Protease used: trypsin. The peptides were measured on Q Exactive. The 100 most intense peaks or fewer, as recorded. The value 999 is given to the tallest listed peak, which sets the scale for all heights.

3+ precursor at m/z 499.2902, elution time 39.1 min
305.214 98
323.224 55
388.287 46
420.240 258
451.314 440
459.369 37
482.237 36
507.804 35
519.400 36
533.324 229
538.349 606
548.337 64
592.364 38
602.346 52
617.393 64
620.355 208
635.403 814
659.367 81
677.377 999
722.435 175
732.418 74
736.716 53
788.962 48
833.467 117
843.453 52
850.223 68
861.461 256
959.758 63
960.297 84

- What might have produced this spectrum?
  (+304.21)-DISGPSPSK(+304.21)
Assignment confidence: near certain, 99%
Other possibilities: none

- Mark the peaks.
  305.214 (intact tag), 420.240 (b1), 451.314 (y1), 533.324 (b2), 538.349 (y2), 592.364 (a3), 602.346 (b3-18), 617.393 (y3-18), 620.355 (b3), 635.403 (y3), 659.367 (b4-18), 677.377 (b4), 722.435 (y4), 833.467 (a6), 843.453 (b6-18), 861.461 (b6)

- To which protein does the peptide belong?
  Methylthioribulose-1-phosphate dehydratase (APIP, Q96GX9), residues 82 to 90.

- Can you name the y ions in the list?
  y1, y2, y3 and y4.

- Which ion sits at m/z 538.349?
  At m/z 538.349 the ion is y2, which denotes the last 2 residues (SK), charge 1+.

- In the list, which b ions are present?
  b1, b2, b3, b4 and b6.